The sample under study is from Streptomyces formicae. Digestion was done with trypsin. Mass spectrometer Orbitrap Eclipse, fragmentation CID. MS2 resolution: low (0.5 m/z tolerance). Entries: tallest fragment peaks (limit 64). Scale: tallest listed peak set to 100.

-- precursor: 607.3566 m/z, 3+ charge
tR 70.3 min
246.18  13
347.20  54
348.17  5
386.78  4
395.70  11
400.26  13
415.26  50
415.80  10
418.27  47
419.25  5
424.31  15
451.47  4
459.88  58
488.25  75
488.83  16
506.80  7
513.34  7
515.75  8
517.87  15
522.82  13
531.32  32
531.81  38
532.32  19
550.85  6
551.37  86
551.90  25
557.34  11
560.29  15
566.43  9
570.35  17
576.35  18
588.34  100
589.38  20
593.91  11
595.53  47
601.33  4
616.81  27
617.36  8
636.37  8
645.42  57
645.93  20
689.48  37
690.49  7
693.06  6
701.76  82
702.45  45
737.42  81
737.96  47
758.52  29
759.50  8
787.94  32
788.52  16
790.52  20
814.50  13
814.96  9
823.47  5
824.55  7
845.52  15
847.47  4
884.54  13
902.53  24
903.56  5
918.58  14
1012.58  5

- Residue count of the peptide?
  17 amino acid residues.

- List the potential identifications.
  [TMTpro]-TAVITGAGSGIGLATAR
Posterior probability: 0.99
Runners-up: none found

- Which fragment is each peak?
  246.18 (y2+) | 347.20 (y3+) | 400.26 (y4-H2O+) | 418.27 (y4+) | 419.25 (y4+ iso1) | 488.25 (b8++) | 506.80 (y12-H2O++) | 513.34 (y5-H2O+) | 515.75 (y12++) | 522.82 (b9-H2O++) | 531.32 (y5+) | 531.81 (b9++) | 551.37 (b10-H2O++) | 557.34 (y13-H2O++) | 560.29 (b10++) | 566.43 (y13++) | 570.35 (y6-H2O+) | 576.35 (b3+) | 588.34 (y6+) | 589.38 (y6+ iso1) | 616.81 (b11++) | 636.37 (b12-H2O++) | 645.42 (b12++) | 689.48 (b4+) | 690.49 (b4+ iso1) | 693.06 (b13-H2O++) | 701.76 (b13++) | 737.42 (b14++) | 758.52 (y8+) | 759.50 (y8+ iso1) | 787.94 (b15++) | 790.52 (b5+) | 814.50 (b16-H2O++) | 823.47 (b16++) | 845.52 (y9+) | 847.47 (b6+) | 884.54 (y10-H2O+) | 902.53 (y10+) | 903.56 (y10+ iso1) | 918.58 (b7+) | 1012.58 (y12-H2O+)

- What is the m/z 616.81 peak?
  The signal at m/z 616.81 corresponds to b11++, namely the first 11 residues (TAVITGAGSGI), charge 2+.